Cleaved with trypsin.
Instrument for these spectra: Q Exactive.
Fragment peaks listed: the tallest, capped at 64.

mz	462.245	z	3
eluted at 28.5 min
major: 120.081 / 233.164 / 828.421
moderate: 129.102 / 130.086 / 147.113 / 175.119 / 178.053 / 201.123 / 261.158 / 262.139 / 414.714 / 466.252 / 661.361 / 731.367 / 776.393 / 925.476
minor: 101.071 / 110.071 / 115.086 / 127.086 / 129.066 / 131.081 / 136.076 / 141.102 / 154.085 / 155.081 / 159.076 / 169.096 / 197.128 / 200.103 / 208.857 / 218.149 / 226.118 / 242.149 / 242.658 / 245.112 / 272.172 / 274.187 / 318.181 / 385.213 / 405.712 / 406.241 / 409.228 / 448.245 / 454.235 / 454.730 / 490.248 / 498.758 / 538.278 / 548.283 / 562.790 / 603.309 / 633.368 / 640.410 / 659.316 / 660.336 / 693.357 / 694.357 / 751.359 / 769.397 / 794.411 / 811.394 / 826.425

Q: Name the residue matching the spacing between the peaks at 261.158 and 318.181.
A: The interval measures 57.023 and matches glycine (G), residue mass 57.021.

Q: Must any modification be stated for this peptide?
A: None to report.

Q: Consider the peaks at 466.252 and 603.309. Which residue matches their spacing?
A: Taking the difference yields 137.057, in agreement with histidine (H), residue mass 137.059.

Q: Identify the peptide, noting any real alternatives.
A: FLGAAPPAGHGPHR 99%

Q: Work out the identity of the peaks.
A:
y1: 175.119
y3: 409.228
y4: 466.252
y5: 603.309
y6: 660.336
y7: 731.367
y8: 828.421
y8(2+): 414.714
y9: 925.476
y10(2+): 498.758
y12(2+): 562.790
b2: 261.158
b3: 318.181
y8-NH3: 811.394
y9-NH3(2+): 454.730
y10-NH3(2+): 490.248
a2: 233.164
internal-GA-CO: 101.071
internal-GP-CO: 127.086
internal-GA: 129.066
internal-AP-CO: 141.102
internal-GP: 155.081
internal-AP: 169.096
internal-GAA: 200.103
internal-PAG: 226.118
internal-LGA: 242.149
Imm-H: 110.071
Imm-F: 120.081

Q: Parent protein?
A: Phospholipid-binding protein (RAM_17805, A0A9R0NWQ5), residues 120 to 133.

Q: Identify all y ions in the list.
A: y1, y3, y4, y5, y6, y7, y8, y9, y10 and y12.

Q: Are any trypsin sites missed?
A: There are none.